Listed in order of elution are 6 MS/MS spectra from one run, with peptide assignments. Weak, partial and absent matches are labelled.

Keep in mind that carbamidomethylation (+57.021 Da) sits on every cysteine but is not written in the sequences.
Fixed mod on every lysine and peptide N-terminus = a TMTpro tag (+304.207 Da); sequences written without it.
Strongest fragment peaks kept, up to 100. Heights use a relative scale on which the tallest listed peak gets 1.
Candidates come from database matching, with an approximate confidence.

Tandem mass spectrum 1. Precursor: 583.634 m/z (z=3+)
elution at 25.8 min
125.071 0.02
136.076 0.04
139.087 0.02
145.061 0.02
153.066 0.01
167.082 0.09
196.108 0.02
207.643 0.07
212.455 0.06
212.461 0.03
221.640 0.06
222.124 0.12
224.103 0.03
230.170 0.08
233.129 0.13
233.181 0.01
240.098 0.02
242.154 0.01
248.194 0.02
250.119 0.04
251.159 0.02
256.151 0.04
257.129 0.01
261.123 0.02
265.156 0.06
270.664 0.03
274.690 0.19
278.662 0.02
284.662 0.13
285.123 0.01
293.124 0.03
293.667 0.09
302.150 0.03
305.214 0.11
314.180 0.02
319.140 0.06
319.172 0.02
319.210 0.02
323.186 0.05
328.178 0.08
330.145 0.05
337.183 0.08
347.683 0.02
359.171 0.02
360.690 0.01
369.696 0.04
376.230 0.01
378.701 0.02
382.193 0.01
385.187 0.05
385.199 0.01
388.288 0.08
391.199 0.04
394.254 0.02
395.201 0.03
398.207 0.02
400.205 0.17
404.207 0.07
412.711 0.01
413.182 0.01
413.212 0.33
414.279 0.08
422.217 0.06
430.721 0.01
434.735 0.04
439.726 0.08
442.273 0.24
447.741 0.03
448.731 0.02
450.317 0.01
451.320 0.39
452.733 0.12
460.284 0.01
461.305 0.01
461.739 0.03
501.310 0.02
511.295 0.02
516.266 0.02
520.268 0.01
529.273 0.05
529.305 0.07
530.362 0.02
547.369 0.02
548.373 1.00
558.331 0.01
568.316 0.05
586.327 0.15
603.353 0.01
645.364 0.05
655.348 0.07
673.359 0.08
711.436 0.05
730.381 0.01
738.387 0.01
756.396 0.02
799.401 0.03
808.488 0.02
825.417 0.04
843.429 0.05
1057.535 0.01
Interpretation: unidentified

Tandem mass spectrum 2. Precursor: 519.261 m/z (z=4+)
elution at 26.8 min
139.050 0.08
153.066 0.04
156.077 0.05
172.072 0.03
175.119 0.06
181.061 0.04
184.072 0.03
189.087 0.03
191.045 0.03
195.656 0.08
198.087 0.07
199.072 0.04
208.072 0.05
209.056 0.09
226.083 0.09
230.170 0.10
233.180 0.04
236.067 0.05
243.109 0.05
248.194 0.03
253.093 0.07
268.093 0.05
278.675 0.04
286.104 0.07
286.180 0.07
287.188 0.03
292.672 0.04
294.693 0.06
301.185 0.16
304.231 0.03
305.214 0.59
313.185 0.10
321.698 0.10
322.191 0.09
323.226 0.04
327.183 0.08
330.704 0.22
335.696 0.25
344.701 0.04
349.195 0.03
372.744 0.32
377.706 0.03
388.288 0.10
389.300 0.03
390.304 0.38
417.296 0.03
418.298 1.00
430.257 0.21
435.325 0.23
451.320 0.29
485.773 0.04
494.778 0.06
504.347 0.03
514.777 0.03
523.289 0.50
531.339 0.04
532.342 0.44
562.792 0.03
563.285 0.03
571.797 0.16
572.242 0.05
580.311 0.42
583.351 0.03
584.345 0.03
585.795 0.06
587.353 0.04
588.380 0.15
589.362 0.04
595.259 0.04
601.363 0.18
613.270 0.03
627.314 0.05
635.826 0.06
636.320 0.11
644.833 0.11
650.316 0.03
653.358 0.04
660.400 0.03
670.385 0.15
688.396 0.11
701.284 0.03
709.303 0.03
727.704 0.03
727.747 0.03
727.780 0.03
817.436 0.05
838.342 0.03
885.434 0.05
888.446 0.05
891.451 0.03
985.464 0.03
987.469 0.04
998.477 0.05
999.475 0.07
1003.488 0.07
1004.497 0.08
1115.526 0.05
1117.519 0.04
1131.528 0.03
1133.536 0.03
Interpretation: LNS[+79.9663]SENGEDRHK [probable, 85%] or LNSS[+79.9663]ENGEDRHK [unlikely, 10%]
These differ only in where the modification sits.
Matched peaks (best match):
| m/z | ion |
|---|---|
| 418.298 | b1+ |
| 305.214 | whole tag |
| 523.289 | y6++ |
| 532.342 | b2+ |
| 580.311 | y7++ |
| 390.304 | a1+ |
| 372.744 | y3++ |
| 451.320 | y1+ |
| 430.257 | y4++ |
| 601.363 | b3-H3PO4+ |
| 571.797 | y7-NH3++ |
| 588.380 | y2+ |
| 644.833 | y8++ |
| 688.396 | b4-H3PO4+ |
| 636.320 | y8-NH3++ |
| 286.180 | y2-NH3++ |
| 494.778 | y5++ |
| 635.826 | y8-H2O++ |
| 294.693 | y2++ |
| 817.436 | b5-H3PO4+ |
| 485.773 | y5-H2O++ |
| 514.777 | y6-NH3++ |
| 504.347 | a2+ |
| 349.195 | y6+++ |
| 172.072 | int. NG |

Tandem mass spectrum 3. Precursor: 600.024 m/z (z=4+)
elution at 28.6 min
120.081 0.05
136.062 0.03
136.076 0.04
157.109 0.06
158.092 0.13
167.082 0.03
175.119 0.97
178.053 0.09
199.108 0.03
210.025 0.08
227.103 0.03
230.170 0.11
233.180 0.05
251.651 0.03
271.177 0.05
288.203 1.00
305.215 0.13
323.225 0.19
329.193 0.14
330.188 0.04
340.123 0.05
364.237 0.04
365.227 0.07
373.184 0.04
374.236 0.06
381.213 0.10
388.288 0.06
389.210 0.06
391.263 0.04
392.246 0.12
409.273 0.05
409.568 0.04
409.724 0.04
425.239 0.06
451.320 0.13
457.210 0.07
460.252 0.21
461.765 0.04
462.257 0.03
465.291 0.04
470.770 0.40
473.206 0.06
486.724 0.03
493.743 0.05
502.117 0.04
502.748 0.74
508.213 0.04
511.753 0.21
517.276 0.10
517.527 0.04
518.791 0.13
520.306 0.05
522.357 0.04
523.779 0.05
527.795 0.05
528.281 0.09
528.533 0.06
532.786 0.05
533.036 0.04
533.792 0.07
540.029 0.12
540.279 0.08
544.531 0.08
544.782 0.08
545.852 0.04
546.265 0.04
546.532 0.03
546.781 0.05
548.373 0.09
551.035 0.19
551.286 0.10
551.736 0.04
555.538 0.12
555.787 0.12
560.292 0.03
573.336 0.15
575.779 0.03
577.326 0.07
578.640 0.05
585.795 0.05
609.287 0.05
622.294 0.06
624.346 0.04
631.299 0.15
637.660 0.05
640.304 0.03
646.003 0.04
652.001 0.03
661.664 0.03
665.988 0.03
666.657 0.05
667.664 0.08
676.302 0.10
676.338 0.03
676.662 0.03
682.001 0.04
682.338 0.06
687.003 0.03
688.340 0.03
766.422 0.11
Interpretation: SQGCS[+79.9663]RETS[+79.9663]PNRIGLDR [likely, 75%] or SQGCSRET[+79.9663]S[+79.9663]PNRIGLDR [unlikely, 5%] or SQGCS[+79.9663]RET[+79.9663]SPNRIGLDR [unlikely, 5%]
These differ only in where the modification sits.
Matched peaks (best match):
| m/z | ion |
|---|---|
| 175.119 | y1+ |
| 470.770 | y8++ |
| 460.252 | y4+ |
| 573.336 | y5+ |
| 305.215 | whole tag |
| 158.092 | y1-NH3+ |
| 392.246 | b1+ |
| 577.326 | b3+ |
| 157.109 | y1-H2O+ |
| 520.306 | b2+ |
| 461.765 | y8-H2O++ |
| 546.265 | b7-H3PO4++ |
| 462.257 | y8-NH3++ |

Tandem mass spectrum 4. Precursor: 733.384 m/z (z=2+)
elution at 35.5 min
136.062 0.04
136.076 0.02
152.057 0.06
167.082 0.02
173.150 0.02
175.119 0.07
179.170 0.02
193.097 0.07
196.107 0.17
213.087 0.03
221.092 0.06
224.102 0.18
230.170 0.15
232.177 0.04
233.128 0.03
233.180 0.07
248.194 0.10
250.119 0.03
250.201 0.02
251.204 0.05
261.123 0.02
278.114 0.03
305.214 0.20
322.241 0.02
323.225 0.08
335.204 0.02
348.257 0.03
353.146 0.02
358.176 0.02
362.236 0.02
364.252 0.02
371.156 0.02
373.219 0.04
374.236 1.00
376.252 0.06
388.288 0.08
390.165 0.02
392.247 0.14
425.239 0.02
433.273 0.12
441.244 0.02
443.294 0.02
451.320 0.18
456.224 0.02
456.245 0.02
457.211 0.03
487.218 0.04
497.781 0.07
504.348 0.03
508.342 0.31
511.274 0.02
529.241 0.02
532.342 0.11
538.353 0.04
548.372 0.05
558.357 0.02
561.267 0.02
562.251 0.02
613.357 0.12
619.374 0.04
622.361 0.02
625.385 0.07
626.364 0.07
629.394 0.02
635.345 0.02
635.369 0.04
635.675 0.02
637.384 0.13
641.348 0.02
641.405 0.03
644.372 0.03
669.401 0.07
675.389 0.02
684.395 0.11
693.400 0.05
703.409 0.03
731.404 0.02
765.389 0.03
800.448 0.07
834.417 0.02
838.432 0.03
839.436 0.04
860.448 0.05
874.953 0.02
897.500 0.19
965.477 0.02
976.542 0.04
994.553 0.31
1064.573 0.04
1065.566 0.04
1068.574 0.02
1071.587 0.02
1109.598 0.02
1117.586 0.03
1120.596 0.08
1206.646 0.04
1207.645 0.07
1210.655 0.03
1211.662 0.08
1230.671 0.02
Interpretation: S[+79.9663]PPYEGK [probable, 95%]
Matched peaks:
| m/z | ion |
|---|---|
| 994.553 | y6+ |
| 508.342 | y2+ |
| 305.214 | whole tag |
| 897.500 | y5+ |
| 451.320 | y1+ |
| 637.384 | y3+ |
| 684.395 | p-H3PO4++ |
| 497.781 | y6++ |
| 800.448 | y4+ |
| 860.448 | b5-H3PO4+ |
| 619.374 | y3-H2O+ |
| 487.218 | int. PPYE |
| 976.542 | y6-H2O+ |
| 731.404 | b4-H3PO4+ |
| 358.176 | int. PPY |
| 136.076 | immonium Y |
| 390.165 | int. PYE |

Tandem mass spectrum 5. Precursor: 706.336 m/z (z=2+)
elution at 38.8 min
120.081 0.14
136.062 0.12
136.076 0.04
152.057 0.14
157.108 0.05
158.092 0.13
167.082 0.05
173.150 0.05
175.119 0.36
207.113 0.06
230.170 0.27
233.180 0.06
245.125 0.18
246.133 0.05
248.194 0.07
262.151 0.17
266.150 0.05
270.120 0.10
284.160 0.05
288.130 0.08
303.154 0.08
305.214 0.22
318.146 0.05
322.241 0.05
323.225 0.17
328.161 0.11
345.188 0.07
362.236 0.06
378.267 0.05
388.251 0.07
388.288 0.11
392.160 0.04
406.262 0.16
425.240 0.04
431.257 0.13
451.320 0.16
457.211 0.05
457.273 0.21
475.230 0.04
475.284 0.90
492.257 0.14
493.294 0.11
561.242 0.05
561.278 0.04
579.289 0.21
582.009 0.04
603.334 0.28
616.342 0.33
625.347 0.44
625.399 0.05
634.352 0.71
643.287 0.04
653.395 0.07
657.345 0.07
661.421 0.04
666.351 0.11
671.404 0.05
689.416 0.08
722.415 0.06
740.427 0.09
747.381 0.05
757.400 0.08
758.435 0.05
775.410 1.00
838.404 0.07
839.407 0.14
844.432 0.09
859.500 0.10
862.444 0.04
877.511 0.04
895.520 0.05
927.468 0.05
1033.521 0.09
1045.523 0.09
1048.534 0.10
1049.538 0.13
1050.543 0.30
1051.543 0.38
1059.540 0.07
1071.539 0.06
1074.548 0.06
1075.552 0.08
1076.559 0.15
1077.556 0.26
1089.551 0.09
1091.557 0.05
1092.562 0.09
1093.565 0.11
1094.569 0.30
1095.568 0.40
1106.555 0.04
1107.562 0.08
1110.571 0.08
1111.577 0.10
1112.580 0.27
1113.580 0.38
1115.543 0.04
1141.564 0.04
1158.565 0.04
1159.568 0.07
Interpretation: TS[+79.9663]PVSFM[+15.9949]SR [probable, 95%]
Matched peaks:
| m/z | ion |
|---|---|
| 775.410 | y7-CH4SO+ |
| 475.284 | b2-H3PO4+ |
| 175.119 | y1+ |
| 305.214 | whole tag |
| 579.289 | y5-CH4SO+ |
| 245.125 | y2-NH3+ |
| 262.151 | y2+ |
| 406.262 | b1+ |
| 492.257 | y4-CH4SO+ |
| 120.081 | immonium F |
| 839.407 | y7+ |
| 158.092 | y1-NH3+ |
| 270.120 | y4-NH3++ |
| 838.404 | b5-H2O+ |
| 345.188 | y3-CH4SO+ |
| 657.345 | p-H3PO4++ |
| 157.108 | y1-H2O+ |
| 671.404 | b4-H3PO4+ |
| 758.435 | b5-H3PO4+ |
| 378.267 | a1+ |
| 643.287 | y5+ |
| 392.160 | y3-NH3+ |

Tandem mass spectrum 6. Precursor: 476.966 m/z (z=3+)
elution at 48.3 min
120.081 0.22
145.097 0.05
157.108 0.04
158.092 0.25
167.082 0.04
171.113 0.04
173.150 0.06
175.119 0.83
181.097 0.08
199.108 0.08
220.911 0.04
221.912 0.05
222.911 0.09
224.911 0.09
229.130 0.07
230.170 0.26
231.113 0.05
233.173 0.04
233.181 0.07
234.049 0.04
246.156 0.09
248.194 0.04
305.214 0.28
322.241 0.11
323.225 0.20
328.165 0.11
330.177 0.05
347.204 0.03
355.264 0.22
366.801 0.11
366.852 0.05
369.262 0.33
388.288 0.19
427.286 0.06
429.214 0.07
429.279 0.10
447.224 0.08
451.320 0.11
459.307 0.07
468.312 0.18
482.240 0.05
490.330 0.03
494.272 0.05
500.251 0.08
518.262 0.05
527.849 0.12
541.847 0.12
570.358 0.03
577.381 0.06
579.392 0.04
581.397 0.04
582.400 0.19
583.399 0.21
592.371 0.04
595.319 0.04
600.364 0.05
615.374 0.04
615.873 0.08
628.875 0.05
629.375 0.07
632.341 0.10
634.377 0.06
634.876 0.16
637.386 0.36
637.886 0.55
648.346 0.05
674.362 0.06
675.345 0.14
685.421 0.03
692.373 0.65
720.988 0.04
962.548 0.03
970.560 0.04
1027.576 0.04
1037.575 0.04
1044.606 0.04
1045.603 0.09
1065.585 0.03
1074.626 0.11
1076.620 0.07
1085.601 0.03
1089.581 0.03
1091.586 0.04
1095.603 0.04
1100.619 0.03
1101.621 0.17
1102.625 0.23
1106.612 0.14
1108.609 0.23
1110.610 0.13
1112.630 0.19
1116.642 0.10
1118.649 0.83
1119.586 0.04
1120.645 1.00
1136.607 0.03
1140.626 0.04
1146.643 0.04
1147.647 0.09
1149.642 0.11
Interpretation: KPTFTAR [probable, 95%]
Matched peaks:
| m/z | ion |
|---|---|
| 175.119 | y1+ |
| 692.373 | y6+ |
| 369.262 | b1++ |
| 305.214 | whole tag |
| 158.092 | y1-NH3+ |
| 120.081 | immonium F |
| 468.312 | b3++ |
| 675.345 | y6-NH3+ |
| 541.847 | b4++ |
| 246.156 | y2+ |
| 447.224 | int. PTFT |
| 229.130 | y2-NH3+ |
| 459.307 | b3-H2O++ |
| 674.362 | y6-H2O+ |
| 494.272 | y4+ |
| 518.262 | int. PTFTA |
| 330.177 | y3-NH3+ |
| 157.108 | y1-H2O+ |
| 592.371 | b5++ |
| 595.319 | y5+ |
| 347.204 | y3+ |

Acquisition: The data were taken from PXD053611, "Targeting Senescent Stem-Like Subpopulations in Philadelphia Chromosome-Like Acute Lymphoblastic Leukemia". The material is from Mus musculus. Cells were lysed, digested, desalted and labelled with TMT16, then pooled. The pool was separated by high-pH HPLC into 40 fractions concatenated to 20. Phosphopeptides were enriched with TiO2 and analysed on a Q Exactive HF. The sample: run type: fraction series; material: leukemia cells from xenograft; health: CRLF2-rearranged Ph-like B-cell acute lymphoblastic leukemia; treatment: ruxolitinib in vivo; extract: TiO2 phosphopeptide enrichment; mixed channels: ruxolitinib 0, 3, 7, 28, 56 days in two xenograft models; fraction: 16. The digesting enzyme was trypsin. Fragmentation was carried out by HCD, with Q Exactive HF as the instrument.